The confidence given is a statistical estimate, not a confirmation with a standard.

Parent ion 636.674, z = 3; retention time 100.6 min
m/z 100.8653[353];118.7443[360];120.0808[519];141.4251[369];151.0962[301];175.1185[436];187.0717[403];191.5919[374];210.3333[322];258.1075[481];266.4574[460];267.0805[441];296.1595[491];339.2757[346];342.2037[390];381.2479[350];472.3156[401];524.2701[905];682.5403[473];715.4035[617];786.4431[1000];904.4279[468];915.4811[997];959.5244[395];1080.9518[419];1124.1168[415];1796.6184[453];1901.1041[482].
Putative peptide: [Gln->pyro-Glu]-QALLDVADALEANEALIR
Assignment confidence: 90%
Competing matches: none in contention
Molecular formula: C83H138N22O29; Bonds covered: 7 of 17; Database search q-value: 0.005; Neutral mass: 1907.000 Da; Stretches of unproven order: Q1-L3, L4-D5, V6-L10, N13-E14, A15-I17
Assigned peaks: y1 = 175.12 | y4 = 472.32 | y6 = 715.40 | y7 = 786.44 | y8 = 915.48 | b3 = 296.16 | b5 = 524.27 | internal ADA = 258.11 | internal LLD = 342.20

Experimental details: Sample: Marchantia polymorpha. Sample details: run type: fraction series; material: thallus with rhizoids; pooled conditions: Tak-1, Tak-2, Mpfer-1, Mpmri-1; extract: strong cation exchange fractionation; fraction: SCX fraction 6. The protease used was trypsin. For these measurements the instrument was Q Exactive Plus and fragmentation was done by HCD.